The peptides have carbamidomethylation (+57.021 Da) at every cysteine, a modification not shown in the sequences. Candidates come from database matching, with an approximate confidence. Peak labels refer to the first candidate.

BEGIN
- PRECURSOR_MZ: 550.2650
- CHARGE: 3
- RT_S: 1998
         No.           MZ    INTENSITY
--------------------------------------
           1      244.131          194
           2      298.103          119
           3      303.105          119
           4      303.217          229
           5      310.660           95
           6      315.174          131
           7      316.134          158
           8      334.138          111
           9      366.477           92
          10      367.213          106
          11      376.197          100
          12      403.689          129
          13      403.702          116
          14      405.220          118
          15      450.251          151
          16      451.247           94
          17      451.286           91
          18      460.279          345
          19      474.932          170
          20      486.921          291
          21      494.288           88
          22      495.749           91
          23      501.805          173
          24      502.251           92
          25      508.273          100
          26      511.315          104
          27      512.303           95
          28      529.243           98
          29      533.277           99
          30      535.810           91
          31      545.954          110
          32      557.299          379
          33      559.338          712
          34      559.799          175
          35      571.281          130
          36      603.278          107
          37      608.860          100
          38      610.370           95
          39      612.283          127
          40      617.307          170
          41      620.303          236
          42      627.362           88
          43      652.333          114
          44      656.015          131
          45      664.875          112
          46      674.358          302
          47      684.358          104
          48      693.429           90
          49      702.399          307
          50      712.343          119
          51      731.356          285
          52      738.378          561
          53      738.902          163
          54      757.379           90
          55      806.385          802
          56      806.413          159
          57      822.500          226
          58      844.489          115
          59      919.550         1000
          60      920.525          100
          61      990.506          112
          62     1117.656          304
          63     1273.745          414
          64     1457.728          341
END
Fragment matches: 806.385 = y7, 738.378 = y13(2+), 1457.728 = y13-H2O, 620.303 = y5, 303.217 = y2, 559.799 = y10(2+), 617.307 = y11(2+), 403.689 = y7(2+), 303.105 = b2, 712.343 = b6-H2O, 990.506 = y9, 603.278 = y5-NH3, 533.277 = y4, 310.660 = y5(2+), 495.749 = y9(2+)
Shortlist:
- [+42.0106]-MEIDKAIGESDDKR, 99%
Modifications: acetylation on the N-terminus | Explained intensity: 27% | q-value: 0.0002 | Measured neutral mass: 1647.773 Da | Residues whose order the peaks leave open: A6-I7, G8-E9, K13-R14

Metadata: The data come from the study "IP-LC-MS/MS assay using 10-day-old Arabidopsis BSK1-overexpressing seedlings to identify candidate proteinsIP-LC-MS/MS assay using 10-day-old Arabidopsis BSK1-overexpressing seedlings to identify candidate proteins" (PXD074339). Material from Arabidopsis thaliana was analysed. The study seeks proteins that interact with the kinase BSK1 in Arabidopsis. The sample: material: seedlings; time: 10 days; extract: anti-GFP immunoprecipitation. The peptides come from proteins digested with trypsin. Spectra were recorded on timsTOF Pro using CID fragmentation.